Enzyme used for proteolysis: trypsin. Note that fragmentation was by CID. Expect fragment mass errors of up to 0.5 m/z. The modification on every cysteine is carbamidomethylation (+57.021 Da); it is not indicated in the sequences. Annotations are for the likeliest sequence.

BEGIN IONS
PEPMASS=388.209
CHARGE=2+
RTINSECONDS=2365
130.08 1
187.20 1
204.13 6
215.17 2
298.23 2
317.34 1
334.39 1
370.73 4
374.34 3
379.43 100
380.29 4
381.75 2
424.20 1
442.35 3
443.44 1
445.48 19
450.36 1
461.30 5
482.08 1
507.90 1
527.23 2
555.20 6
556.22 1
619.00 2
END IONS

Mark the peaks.
ion	m/z
y2 +GK	204.13
y5 +SGL	461.30
b2-NH3	298.23
b4-NH3	442.35
b5-NH3	555.20
precursor-H2O++	379.43
b5-NH3 13C	556.22

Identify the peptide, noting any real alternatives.
1. QWSGLGK, probability 99%